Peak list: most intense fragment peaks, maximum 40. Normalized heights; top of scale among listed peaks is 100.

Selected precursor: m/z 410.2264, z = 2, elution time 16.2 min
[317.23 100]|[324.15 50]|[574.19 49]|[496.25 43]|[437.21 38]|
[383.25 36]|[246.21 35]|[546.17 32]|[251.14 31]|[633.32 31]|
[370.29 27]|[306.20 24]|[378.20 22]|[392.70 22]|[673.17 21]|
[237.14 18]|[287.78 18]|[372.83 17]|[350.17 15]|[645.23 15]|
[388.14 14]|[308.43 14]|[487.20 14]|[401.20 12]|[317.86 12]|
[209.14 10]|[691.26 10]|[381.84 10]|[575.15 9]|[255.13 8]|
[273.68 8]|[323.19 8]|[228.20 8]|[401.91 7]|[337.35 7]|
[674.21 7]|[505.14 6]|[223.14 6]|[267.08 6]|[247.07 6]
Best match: GEHLHVK
Match probability: 0.50
Runners-up: GEHIHVK, probability 0.50
Peak identities (first sequence):
228.20,y_2-H2O
246.21,y_2
287.78,b_5 2+
317.23,y_5 2+
324.15,b_3
337.35,b_6 2+
381.84,y_6 2+
383.25,y_3
401.20,precursor-H2O 2+
437.21,b_4
496.25,y_4
574.19,b_5
575.15,b_5 13C
633.32,y_5
673.17,b_6
674.21,b_6 13C

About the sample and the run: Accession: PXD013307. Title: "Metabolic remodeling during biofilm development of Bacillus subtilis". Taxonomy: Bacillus subtilis subsp. subtilis NCIB 3610 = ATCC 6051 = DSM 10. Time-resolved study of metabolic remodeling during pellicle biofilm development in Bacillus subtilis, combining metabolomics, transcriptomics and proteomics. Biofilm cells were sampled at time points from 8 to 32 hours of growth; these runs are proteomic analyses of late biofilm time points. The sample: strain: NCIB 3610; material: pellicle biofilm cells; time: 28 h. Proteolysis: trypsin. MS/MS fragmentation: HCD. Expect fragment mass errors of up to 0.5 m/z.